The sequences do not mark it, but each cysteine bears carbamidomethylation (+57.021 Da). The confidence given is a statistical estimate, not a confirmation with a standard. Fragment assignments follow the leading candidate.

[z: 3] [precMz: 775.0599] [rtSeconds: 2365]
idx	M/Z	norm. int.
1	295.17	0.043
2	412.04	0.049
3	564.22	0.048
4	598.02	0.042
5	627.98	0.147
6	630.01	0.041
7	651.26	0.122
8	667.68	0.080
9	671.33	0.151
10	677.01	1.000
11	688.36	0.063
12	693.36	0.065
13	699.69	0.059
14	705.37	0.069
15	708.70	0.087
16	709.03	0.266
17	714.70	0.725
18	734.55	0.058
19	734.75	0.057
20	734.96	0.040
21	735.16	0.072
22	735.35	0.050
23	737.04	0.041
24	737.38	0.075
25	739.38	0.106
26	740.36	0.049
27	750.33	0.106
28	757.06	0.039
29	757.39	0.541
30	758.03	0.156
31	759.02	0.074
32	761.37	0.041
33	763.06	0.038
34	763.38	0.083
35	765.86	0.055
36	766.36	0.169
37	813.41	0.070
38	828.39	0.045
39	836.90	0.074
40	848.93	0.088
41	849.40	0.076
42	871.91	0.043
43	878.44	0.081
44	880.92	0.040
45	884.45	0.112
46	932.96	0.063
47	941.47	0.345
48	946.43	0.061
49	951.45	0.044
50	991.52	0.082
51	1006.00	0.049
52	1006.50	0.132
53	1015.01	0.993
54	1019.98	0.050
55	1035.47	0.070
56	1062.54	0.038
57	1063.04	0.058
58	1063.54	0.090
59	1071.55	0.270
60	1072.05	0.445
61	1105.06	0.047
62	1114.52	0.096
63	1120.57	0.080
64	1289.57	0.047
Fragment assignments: 1015.01 (b18^2); 1072.05 (b19^2+i); 941.47 (b17^2); 1071.55 (b19^2); 1006.50 (b18-NH3^2); 884.45 (b16^2); 1063.54 (b19-NH3^2+i); 848.93 (b15^2); 813.41 (b14^2); 693.36 (b6-H2O); 688.36 (b12^2); 932.96 (b17-NH3^2); 1063.04 (b19-NH3^2); 1006.00 (b18-H2O^2); 295.17 (y2); 1062.54 (b19-H2O^2)
Proposed peptide: QDKEPLKPNPDLSYAANFLY, probability 0.65; else QDKEPIKPNPDLSYAANFLY, probability 0.20
Leucine and isoleucine cannot be told apart here.
Precursor neutral mass: 2322.158 Da

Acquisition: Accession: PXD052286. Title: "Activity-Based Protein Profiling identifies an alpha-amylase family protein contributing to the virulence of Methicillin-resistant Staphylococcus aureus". The biological source of the sample is Staphylococcus aureus. The sample: strain: USA300 JE2; material: cells; medium: tryptic soy agar with 100 mM MgCl2; time: 24 h growth; extract: streptavidin enrichment of probe-labelled proteins. Proteins were cut into peptides with trypsin. Precursors were fragmented using CID; instrument: LTQ Orbitrap.